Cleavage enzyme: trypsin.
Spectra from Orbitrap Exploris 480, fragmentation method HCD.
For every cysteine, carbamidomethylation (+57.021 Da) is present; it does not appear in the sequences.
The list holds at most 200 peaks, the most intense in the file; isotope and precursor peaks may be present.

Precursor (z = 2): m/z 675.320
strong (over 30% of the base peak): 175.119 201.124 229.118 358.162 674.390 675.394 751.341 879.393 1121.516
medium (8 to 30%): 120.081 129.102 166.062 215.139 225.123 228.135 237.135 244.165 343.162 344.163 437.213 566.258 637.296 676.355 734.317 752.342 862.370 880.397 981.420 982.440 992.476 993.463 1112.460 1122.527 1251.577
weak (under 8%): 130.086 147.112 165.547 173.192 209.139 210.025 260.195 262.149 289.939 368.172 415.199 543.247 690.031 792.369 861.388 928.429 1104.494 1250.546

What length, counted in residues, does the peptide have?
Length: 11 residues.

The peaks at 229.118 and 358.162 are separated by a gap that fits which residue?
The spacing comes out at 129.044. That corresponds to glutamate (E), residue mass 129.043.

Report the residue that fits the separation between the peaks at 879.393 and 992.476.
With a residue mass of 113.084, leucine or isoleucine (L/I) matches the gap of 113.083.

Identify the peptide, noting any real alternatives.
VEELQNAEFDR (confidence 0.99)

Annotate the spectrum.
imm. F = 120.081 | y_1 = 175.119 | a_2 = 201.124 | b_2 = 229.118 | b_3 = 358.162 | y_3 = 437.213 | y_4 = 566.258 | y_5 = 637.296 | y_6-NH3 = 734.317 | y_6 = 751.341 | y_6 13C = 752.342 | y_7-H2O = 861.388 | y_7-NH3 = 862.370 | y_7 = 879.393 | y_7 13C = 880.397 | y_8 = 992.476 | y_9-NH3 = 1104.494 | y_9 = 1121.516 | y_9 13C = 1122.527 | y_10 = 1250.546

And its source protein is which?
ATP-binding protein Uup (uup, P43672, Escherichia coli), residues 251 to 261.